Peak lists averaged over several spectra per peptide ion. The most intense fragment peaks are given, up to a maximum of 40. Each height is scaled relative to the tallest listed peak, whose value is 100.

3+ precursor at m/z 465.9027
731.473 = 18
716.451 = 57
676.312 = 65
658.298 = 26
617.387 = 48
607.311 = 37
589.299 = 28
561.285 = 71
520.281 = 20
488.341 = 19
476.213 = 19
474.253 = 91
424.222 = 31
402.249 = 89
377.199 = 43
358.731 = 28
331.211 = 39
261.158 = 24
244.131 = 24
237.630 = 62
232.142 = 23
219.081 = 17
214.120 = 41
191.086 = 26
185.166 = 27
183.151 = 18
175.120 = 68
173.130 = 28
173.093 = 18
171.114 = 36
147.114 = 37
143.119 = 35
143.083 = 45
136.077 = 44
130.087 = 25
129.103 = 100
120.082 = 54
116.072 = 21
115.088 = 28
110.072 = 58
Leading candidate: KDYISIDSPMAR, probability 99%
Formula: C60H98N16O20S
Bond coverage: 8 of 11
Taxon: Escherichia coli
Order not fixed by the main ion series: K1-D2, Y3-I4, M10-A11
Peaks accounted for:
474.253 → y4
561.285 → y5
175.120 → y1
676.312 → y6
237.630 → y4^2
136.077 → immonium Y
377.199 → y3
607.311 → b5
589.299 → b5-H2O
658.298 → y6-H2O
244.131 → b2
520.281 → b4

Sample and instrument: This sample is of Escherichia coli origin. Frag. method: HCD.